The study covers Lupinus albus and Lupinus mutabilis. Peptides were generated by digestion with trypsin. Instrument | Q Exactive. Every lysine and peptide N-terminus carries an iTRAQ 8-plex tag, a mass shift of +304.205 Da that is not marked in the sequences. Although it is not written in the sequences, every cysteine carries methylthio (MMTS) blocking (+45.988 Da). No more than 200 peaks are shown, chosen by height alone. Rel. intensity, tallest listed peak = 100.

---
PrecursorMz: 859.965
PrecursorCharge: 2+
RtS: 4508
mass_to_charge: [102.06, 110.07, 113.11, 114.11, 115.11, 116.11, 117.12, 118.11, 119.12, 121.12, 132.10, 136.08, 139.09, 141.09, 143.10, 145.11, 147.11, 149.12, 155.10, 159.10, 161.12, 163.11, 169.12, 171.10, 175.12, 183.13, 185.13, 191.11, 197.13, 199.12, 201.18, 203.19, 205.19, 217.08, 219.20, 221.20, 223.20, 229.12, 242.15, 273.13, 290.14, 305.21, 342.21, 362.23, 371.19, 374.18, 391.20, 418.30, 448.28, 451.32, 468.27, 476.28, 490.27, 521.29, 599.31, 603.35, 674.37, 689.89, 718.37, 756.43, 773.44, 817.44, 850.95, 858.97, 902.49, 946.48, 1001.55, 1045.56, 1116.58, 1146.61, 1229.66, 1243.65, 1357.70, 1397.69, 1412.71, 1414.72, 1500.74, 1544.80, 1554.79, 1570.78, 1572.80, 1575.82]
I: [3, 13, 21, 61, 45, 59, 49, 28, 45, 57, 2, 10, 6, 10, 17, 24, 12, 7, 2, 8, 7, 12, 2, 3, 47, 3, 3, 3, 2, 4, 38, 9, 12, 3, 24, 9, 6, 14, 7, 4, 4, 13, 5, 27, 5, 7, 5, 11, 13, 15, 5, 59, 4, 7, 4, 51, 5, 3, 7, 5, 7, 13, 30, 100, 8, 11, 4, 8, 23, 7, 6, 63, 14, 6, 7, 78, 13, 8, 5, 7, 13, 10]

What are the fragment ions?
mz,ion
175.12,y1
290.14,y2
391.20,y3
490.27,y4
603.35,y5
718.37,y6
817.44,y7
946.48,y8
1045.56,y9
1146.61,y10
1243.65,y11
1357.70,y12
362.23,b1
476.28,b2
674.37,b4
773.44,b5
902.49,b6
1001.55,b7
1116.58,b8
1229.66,b9
1544.80,b12
756.43,b5-NH3
448.28,a2
850.95,parent-H2O 2+
217.08,internal-TD
229.12,internal-VE
305.21,cleaved tag
113.11,reporter ion
114.11,reporter ion
115.11,reporter ion
116.11,reporter ion
117.12,reporter ion
118.11,reporter ion
119.12,reporter ion

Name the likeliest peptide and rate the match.
1. GNPTVEVDLVTDR | near certain, 99%

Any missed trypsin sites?
Count: 0.

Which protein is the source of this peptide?
phosphopyruvate hydratase (Lalb_Chr08g0235231, A0A6A4Q4P5, Lupinus albus), residues 72 to 84.

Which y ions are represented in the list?
y1, y2, y3, y4, y5, y6, y7, y8, y9, y10, y11 and y12.

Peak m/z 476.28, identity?
m/z 476.28 = b2; the first 2 residues (GN), charge 1+.